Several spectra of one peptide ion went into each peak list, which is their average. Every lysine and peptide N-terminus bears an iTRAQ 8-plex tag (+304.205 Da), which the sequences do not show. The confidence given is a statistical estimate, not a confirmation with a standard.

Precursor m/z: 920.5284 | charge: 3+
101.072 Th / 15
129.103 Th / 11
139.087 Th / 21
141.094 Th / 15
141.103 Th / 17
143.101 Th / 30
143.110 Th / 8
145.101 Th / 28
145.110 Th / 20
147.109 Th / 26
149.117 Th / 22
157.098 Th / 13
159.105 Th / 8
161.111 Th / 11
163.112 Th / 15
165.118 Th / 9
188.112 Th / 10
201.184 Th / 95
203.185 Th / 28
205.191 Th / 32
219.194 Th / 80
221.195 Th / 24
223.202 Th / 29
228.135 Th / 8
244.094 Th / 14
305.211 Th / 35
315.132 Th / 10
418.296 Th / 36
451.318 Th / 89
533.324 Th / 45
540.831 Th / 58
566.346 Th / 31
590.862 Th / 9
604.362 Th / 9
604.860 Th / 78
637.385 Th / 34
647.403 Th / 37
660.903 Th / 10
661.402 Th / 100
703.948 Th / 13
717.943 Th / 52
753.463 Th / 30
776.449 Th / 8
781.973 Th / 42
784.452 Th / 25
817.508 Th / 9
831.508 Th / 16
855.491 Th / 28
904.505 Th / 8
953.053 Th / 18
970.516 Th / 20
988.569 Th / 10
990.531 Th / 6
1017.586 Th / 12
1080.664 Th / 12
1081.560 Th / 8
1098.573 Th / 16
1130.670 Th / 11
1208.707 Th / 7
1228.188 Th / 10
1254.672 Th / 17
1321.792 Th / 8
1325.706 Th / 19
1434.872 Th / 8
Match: LDKDQLIAGVQDAFADK (confidence 0.99)
Elemental formula: C102[13C]21H203N30[15N]3O37 | Theoretical neutral mass: 2758.5633 Da | From protein: FKBP-type peptidyl-prolyl cis-trans isomerase FkpA (fkpA, P45523) | Species: Escherichia coli | Stretches of unproven order: K3-D4
Matched peaks:
101.072 → immonium Q
129.103 → internal GV-CO
157.098 → internal GV
228.135 → internal VQ
244.094 → internal DQ
305.211 → tag ion
315.132 → internal QDA
418.296 → b(1)
451.318 → y(1)
533.324 → b(2)
540.831 → b(4)^2
566.346 → y(2)
604.860 → b(5)^2
637.385 → y(3)
661.402 → b(6)^2
717.943 → b(7)^2
753.463 → b(8)^2
776.449 → y(12)^2
781.973 → b(9)^2
784.452 → y(4)
831.508 → b(10)^2
855.491 → y(5)
953.053 → b(12)^2
970.516 → y(6)
988.569 → b(13)^2
1080.664 → b(4)
1081.560 → y(7)-NH3
1098.573 → y(7)
1208.707 → b(5)
1254.672 → y(9)
1321.792 → b(6)
1325.706 → y(10)
1434.872 → b(7)

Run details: The specimen is from Escherichia coli. Fragmentation was carried out by HCD.